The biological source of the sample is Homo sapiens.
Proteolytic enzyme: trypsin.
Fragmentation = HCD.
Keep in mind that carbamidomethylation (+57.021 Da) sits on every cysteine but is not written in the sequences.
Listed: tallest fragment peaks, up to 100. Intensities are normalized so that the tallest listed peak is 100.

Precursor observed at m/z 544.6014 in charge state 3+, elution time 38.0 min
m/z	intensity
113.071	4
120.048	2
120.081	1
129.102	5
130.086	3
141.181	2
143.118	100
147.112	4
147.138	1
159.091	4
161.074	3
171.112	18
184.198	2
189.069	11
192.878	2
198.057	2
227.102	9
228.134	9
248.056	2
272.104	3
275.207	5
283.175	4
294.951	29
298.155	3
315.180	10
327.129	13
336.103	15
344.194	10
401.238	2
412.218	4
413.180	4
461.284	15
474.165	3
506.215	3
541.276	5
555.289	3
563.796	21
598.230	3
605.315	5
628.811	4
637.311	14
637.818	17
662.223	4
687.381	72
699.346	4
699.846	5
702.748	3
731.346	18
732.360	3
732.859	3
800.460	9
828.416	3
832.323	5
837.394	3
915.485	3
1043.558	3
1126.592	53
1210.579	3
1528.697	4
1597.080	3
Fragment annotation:
mz,ion
147.11,y1 +K
275.21,y2 +K
461.28,y3 +W
687.38,y5 +PE
344.19,y5^2+
800.46,y6 +I
915.49,y7 +D
1126.59,y9 +PN
563.80,y9^2+
637.31,y10^2+ +M[+15.9949]
731.35,y12^2+ +GM
171.11,b2 +GI
228.13,b3 +G
506.22,b5 +MM[+15.9949]
832.32,b8 +PND
129.10,y1-18
130.09,y1-17
555.29,y9-17^2+
605.32,y10-64^2+
699.35,y12-64^2+
143.12,a2
161.07,internal GM-28
189.07,internal GM
227.10,internal PE
315.18,internal WK
327.13,internal PND
336.10,internal GMM[+15.9949]
413.18,internal PEW
474.17,internal M[+15.9949]PND
541.28,internal PEWK
159.09,immonium W
637.82,y10^2+ isotope
699.85,y12-64^2+ isotope
Best hit: GIGMM[+15.9949]PNDIPEWKK
Reliability: 0.98
Precursor error: -1.4 ppm; Share of listed intensity explained: 83%; Cleavages seen: 10 of 13; Species: Homo sapiens; Measured neutral mass: 1630.782 Da